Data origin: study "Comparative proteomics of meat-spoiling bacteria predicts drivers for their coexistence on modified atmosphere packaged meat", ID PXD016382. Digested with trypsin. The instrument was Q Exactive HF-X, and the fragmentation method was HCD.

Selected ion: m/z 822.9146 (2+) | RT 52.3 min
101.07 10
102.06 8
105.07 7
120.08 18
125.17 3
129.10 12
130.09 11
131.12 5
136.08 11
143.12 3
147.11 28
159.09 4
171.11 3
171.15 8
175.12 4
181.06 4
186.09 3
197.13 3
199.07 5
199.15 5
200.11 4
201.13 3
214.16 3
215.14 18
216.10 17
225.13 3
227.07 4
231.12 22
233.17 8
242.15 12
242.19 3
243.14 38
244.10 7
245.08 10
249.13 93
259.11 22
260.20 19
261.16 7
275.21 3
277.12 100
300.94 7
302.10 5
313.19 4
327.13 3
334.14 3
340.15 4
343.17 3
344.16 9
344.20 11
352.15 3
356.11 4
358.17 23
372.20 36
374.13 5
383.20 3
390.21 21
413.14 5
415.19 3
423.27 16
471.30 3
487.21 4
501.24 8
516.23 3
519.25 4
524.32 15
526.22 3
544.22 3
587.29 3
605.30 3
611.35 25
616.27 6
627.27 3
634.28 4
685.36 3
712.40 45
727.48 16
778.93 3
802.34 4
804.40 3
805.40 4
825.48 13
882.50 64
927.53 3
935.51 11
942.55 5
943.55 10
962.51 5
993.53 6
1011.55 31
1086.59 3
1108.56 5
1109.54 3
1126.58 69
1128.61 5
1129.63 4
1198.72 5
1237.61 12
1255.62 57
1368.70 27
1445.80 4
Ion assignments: y1 +K = 147.11; y2 +I = 260.20; y3 +Y = 423.27; y4 +T = 524.32; y5 +S = 611.35; y6 +T = 712.40; y7 +L = 825.48; y8 +G = 882.50; y9 +E = 1011.55; y10 +D = 1126.58; y11 +E = 1255.62; y12 +L = 1368.70; b2 +EF = 277.12; b3 +L = 390.21; b4 +E = 519.25; b5 +D = 634.28; y1-H2O = 129.10; y1-NH3 = 130.09; y2-H2O = 242.19; y9-H2O = 993.53; y10-H2O = 1108.56; y11-H2O = 1237.61; b2-H2O = 259.11; b3-H2O = 372.20; b4-H2O = 501.24; b5-H2O = 616.27; b7-H2O = 802.34; a1 = 102.06; a2 = 249.13; int GL-CO = 143.12; int GL = 171.11; int LT-H2O = 197.13; int LT = 215.14; int LE-H2O = 225.13; int ED-H2O = 227.07; int FL-CO = 233.17; int LE = 243.14; int ED = 245.08; int FL = 261.16; int DEG = 302.10; int STY-H2O = 334.14; int LED-H2O = 340.15; int STY = 352.15; int EDE-H2O = 356.11; int LED = 358.17; int EDE = 374.13; int DEGL = 415.19; int LEDE = 487.21; immonium F = 120.08; immonium Y = 136.08
Best hit: EFLEDEGLTSTYIK
Certainty: 99%
PTMs: none
Molecular formula: C74H113N15O27
Monoisotopic mass: 1643.7930 Da
Precursor error: +13.1 ppm
Share of listed intensity explained: 77%
Bond coverage: 12 of 13
Protein match: Pyruvate oxidase (C122C_0656, A0ABM9V149)
Residues: 584-597
Taxon: Leuconostoc gasicomitatum
Order not shown by the fragments: E1-F2